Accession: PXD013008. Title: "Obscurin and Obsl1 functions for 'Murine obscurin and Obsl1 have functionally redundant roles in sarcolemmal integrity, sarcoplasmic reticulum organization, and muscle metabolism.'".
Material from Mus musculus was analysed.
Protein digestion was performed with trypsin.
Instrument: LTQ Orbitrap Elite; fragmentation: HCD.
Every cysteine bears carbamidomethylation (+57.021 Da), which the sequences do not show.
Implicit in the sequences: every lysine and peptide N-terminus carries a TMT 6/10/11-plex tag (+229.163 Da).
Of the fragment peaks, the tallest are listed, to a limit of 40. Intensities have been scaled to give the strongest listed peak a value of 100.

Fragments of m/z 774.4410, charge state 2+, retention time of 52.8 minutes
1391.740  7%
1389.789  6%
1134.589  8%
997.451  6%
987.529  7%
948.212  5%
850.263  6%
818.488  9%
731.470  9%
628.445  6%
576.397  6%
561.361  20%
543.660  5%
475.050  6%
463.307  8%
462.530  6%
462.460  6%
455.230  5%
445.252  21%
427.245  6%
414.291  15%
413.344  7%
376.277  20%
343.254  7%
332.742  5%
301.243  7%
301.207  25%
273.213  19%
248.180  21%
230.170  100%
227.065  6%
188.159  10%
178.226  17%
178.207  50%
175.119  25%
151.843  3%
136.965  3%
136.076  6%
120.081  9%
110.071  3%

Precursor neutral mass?
Evaluating 2 × (m/z − 1.00728) gives 1546.867 Da.

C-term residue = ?
It is arginine (R).

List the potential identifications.
AIFIGSLGDQAAR (prob. 99%)

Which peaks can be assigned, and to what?
175.119 [y1 +R]; 445.252 [y4 +QAA]; 987.529 [y10]; 1134.589 [y11 +F]; 301.207 [b1 +A]; 414.291 [b2 +I]; 561.361 [b3 +F]; 731.470 [b5 +IG]; 818.488 [b6 +S]; 273.213 [a1]; 120.081 [imm F]; 230.170 [whole tag]

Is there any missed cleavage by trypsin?
Zero.

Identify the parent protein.
von Willebrand factor A domain-containing protein 8 (Vwa8, Q8CC88), residues 1858 to 1870.

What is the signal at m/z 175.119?
The peak at m/z 175.119 is the ion y1, which here means the last residue (R), charge 1+.

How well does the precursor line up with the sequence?
Taking 774.4408 as the calculated m/z, the error equals +0.3 ppm.